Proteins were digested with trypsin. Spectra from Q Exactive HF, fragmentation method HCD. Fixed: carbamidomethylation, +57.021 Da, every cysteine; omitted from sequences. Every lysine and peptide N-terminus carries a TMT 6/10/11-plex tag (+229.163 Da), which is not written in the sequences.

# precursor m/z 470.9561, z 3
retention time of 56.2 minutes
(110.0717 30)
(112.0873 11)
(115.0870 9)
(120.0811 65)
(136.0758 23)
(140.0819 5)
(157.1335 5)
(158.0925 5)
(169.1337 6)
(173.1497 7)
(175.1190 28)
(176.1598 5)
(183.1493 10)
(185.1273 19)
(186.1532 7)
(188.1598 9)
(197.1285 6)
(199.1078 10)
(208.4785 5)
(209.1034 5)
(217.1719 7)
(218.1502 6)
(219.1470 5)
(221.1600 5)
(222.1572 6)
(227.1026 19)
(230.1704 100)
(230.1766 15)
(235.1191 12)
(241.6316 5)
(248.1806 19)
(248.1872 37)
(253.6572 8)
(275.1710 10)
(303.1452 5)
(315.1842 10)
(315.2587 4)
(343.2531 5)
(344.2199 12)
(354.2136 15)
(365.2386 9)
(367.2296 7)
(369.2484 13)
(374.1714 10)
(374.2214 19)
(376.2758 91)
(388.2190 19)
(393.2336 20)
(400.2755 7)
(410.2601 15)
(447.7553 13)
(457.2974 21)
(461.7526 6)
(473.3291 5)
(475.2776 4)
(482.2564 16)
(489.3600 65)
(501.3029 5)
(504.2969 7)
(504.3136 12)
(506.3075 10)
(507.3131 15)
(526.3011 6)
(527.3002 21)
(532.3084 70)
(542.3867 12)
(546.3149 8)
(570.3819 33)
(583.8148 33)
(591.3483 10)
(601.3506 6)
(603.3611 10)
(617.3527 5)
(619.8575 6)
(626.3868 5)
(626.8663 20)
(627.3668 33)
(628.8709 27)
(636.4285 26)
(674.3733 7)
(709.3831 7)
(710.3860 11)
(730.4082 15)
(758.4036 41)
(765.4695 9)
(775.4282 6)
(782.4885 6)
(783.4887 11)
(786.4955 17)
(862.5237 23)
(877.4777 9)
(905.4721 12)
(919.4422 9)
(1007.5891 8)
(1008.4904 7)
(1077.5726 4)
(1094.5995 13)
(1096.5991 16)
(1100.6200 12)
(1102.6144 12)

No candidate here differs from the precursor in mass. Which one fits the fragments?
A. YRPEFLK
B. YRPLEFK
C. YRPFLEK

It's A: YRPEFLK. Ion types: b and y; matched: 10 for A, 5 for B and 5 for C.

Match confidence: secure, 99%
Ion assignments: imm. R-17 = 112.0873, imm. F = 120.0811, imm. Y = 136.0758, cleaved tag = 230.1704, b2^2+ = 275.1710, b3-17^2+ = 315.1842, a1 = 365.2386, int PEF = 374.1714, y1 = 376.2758, b4^2+ = 388.2190, b1 = 393.2336, b5^2+ = 461.7526, y2 = 489.3600, y6-17^2+ = 501.3029, b2-17 = 532.3084, y3 = 636.4285, b4-17 = 758.4036, y4 = 765.4695, b4 = 775.4282, y5 = 862.5237, b5-17 = 905.4721